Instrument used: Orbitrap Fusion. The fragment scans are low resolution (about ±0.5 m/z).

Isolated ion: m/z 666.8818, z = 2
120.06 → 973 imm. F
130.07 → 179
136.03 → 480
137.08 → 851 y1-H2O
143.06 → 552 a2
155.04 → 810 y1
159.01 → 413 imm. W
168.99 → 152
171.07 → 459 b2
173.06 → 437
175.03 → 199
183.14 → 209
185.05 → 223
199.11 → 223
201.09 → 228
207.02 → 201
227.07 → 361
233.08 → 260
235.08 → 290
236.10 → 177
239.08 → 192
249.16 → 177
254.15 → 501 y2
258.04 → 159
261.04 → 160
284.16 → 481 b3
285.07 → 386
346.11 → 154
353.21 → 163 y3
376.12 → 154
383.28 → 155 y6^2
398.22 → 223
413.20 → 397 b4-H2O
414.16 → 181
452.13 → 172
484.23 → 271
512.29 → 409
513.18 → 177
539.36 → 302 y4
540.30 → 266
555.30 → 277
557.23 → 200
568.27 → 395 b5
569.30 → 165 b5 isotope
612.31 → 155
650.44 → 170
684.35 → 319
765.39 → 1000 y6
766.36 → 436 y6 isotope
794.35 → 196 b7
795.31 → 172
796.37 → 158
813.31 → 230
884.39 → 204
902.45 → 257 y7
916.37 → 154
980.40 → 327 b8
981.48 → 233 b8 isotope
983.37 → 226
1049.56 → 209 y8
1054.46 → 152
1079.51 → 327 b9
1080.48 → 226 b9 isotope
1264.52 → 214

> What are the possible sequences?
GLLFHPEWVVK[+8.0142]
Estimated confidence: 99%

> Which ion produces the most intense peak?
m/z 765.39 is due to y6, that is, the last 6 residues (PEWVVK), charge 1+.

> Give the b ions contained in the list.
b2, b3, b5, b7, b8 and b9.